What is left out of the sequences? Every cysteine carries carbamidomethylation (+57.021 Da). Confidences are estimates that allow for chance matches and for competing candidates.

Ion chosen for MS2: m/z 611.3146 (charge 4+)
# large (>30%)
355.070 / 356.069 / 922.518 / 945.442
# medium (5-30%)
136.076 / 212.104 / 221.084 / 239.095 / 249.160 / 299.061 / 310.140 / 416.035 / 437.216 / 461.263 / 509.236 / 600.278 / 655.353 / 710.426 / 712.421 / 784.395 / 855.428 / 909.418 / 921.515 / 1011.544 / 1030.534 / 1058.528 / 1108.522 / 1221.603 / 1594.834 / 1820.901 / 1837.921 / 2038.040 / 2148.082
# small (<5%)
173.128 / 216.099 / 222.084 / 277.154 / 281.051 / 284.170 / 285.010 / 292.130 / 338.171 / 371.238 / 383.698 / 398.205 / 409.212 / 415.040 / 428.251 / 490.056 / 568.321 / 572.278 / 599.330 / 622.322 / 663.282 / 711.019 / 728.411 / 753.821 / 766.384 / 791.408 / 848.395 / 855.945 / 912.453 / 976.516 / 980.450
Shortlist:
- IYQSIQDGRLDLNAAESGVQHK - 90%
Modifications: none
Chemical formula: C104H168N32O36
Theoretical neutral mass: 2441.2299 Da
Explained intensity: 26%
Bonds covered: 9 of 21
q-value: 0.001
Neutral mass: 2441.229 Da
Residues the ladder does not order: I1-Y2, S4-I5, Q6-D7, G8-A14, G18-Q20, H21-K22
Peak labels: 136.08 immonium Y; 249.16 a2; 277.15 b2; 284.17 y2; 383.70 y7-H2O++; 568.32 y5; 655.35 y6; 766.38 y7-H2O; 784.40 y7; 855.43 y8; 1594.83 y15; 1820.90 y17-NH3; 1837.92 y17; 2038.04 y19; 2148.08 y20-H2O

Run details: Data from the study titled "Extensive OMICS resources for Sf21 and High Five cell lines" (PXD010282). Organisms in this study: Spodoptera frugiperda and Trichoplusia ni. Conditions of this sample: strain: High Five; material: cells; extract: tryptic peptides, high pH reversed-phase prefractionated; method: MaxQuant Andromeda peak list, HCD FTMS. Proteins were proteolysed with trypsin. These are deconvoluted peaks, so an ion of higher charge, the precursor included, can appear at its 1+ m/z.